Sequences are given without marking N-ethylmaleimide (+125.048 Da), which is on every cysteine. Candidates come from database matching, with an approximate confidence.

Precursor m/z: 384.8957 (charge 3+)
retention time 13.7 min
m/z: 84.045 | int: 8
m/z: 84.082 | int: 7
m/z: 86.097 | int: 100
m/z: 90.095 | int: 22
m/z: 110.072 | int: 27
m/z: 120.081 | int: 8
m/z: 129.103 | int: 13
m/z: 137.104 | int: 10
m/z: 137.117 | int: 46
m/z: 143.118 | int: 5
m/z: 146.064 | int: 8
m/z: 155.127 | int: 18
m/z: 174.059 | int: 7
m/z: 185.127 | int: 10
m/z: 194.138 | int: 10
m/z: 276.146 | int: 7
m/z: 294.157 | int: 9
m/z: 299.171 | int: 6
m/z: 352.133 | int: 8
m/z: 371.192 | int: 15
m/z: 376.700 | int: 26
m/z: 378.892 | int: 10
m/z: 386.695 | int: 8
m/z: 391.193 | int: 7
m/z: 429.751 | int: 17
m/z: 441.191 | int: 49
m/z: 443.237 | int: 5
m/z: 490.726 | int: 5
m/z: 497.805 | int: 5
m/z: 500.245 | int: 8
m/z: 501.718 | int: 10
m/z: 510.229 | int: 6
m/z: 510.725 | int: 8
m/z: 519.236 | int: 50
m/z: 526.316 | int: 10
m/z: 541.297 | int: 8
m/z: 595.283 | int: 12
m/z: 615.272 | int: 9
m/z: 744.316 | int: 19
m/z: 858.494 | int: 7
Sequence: TGK(+8)PNHELLK(+8), probable
Mods: a heavy SILAC label on K3 and a heavy SILAC label on K10; Calculated mass: 1151.6634 Da; Precursor mass error: +1.7 ppm; Bonds covered: 6 of 9; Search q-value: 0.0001; Organism: Drosophila melanogaster; Measured neutral mass: 1151.665 Da
Peak identities:
86.097 → imm. L/I
137.117 → y1-H2O
110.072 → imm. H
155.127 → y1
429.751 → y7 2+
378.892 → precursor-H2O 3+
526.316 → y9 2+
84.045 → imm. E-H2O
386.695 → b7 2+
858.494 → y7
443.237 → b8 2+
497.805 → y8 2+

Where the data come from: The sample was prepared from Drosophila melanogaster. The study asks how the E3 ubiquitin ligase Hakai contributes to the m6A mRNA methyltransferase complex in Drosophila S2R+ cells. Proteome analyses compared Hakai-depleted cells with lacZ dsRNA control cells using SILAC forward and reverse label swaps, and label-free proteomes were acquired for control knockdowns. Conditions of this sample: strain: S2R+; material: cells; silac mix: Hakai knockdown (heavy) vs lacZ control knockdown (light), forward. The proteins were cleaved with trypsin. The spectra come from Q Exactive Plus, and fragmentation was by HCD.